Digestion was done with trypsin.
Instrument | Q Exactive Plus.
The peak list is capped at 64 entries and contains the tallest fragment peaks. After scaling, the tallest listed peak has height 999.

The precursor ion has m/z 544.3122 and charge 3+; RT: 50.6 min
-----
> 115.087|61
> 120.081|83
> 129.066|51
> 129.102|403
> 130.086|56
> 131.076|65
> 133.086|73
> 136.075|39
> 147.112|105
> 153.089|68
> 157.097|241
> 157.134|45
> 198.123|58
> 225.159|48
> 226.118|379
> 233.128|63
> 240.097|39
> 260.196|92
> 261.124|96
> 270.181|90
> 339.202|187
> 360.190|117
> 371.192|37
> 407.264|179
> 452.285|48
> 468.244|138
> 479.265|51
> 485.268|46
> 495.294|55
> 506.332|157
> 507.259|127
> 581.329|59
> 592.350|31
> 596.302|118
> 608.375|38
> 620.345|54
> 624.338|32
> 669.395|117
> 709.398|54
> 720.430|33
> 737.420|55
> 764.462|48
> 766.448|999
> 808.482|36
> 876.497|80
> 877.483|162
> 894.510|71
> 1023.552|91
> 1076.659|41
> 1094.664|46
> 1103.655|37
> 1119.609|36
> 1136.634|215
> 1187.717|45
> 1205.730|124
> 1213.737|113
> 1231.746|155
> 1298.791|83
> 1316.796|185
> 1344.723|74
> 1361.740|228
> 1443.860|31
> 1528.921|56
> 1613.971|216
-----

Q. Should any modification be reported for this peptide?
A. No modifications to list.

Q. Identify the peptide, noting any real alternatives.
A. GVLPQLEQPYVFIK
Certainty: 0.99
Could also be: none close

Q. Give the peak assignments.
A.
| m/z | ion |
|---|---|
| 147.112 | y(1) |
| 260.196 | y(2) |
| 407.264 | y(3) |
| 506.332 | y(4) |
| 669.395 | y(5) |
| 766.448 | y(6) |
| 894.510 | y(7) |
| 1023.552 | y(8) |
| 1136.634 | y(9) |
| 1361.740 | y(11) |
| 157.097 | b(2) |
| 270.181 | b(3) |
| 495.294 | b(5) |
| 608.375 | b(6) |
| 737.420 | b(7) |
| 130.086 | y(1)-NH3 |
| 877.483 | y(7)-NH3 |
| 1119.609 | y(9)-NH3 |
| 624.338 | y(10)-NH3++ |
| 1344.723 | y(11)-NH3 |
| 129.102 | a(2) |
| 198.123 | int. PQ-CO |
| 226.118 | int. PQ |
| 233.128 | int. PY-CO |
| 261.124 | int. PY |
| 339.202 | int. LPQ |
| 360.190 | int. PYV |
| 371.192 | int. QLE |
| 452.285 | int. LPQL |
| 468.244 | int. PQLE |
| 507.259 | int. PYVF |
| 596.302 | int. PQLEQ |
| 620.345 | int. PYVFI |
| 120.081 | Imm-F |
| 136.075 | Imm-Y |

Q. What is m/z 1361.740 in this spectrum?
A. The peak at m/z 1361.740 comes from y(11), that is, the last 11 residues (PQLEQPYVFIK), charge 1+.

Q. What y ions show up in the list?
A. y1, y2, y3, y4, y5, y6, y7, y8, y9 and y11.

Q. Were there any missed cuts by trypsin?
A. None.